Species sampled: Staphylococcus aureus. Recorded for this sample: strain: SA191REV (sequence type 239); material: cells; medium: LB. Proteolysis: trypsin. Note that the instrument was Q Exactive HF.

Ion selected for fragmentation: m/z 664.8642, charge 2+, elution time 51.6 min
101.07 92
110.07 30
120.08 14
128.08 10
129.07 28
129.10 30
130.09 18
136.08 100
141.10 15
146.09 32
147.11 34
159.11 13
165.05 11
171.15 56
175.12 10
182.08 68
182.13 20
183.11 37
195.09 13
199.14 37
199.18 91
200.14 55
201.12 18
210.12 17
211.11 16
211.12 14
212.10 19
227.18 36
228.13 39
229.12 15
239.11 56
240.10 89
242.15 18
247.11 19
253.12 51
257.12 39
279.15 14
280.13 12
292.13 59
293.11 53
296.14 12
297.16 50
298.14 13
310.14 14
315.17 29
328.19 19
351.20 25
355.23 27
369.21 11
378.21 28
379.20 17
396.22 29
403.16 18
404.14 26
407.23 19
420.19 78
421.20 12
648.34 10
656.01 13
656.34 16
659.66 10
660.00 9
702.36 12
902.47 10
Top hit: VVEVTVGHTPYK
Chance of being right: 99%
Mods: none
Molecular formula: C61H97N15O18
Theoretical neutral mass: 1327.7136 Da
Bonds covered: 6 of 11
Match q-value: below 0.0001
Peaks accounted for: 136.08 is Y immonium | 171.15 is a2 | 199.14 is b2 | 147.11 is y1 | 110.07 is H immonium | 129.10 is y1-H2O | 407.23 is y3 | 328.19 is b3 | 130.09 is y1-NH3 | 702.36 is y6 | 902.47 is y8